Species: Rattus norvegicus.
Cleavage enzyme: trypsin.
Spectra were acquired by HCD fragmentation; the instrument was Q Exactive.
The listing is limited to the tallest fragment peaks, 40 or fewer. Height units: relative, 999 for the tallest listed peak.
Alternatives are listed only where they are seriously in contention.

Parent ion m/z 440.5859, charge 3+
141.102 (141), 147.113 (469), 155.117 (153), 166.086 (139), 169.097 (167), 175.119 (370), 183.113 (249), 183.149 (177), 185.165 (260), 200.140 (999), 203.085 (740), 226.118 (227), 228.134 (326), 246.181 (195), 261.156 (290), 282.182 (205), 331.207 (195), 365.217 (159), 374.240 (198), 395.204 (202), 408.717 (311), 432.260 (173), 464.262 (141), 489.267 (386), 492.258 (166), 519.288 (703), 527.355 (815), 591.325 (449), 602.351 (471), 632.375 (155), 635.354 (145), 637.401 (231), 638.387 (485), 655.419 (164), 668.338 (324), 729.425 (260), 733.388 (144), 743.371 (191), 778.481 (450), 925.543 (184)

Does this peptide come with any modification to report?
Nope.

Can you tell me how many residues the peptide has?
The peptide has 13 residues.

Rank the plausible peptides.
VSAHPVPLSTGVR (0.99)

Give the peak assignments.
175.119: y1
331.207: y3
432.260: y4
519.288: y5
632.375: y6
729.425: y7
365.217: y7++
925.543: y9
395.204: b4
492.258: b5
591.325: b6
169.097: b2-H2O
464.262: a5
Probable second peptide in the scan: M[Oxidation]MLDLNK, charge 2, m/z 440.72; its peaks: y1 147.113, y2 261.156, y3 374.240, y4 489.267, y5 602.351, y6 733.388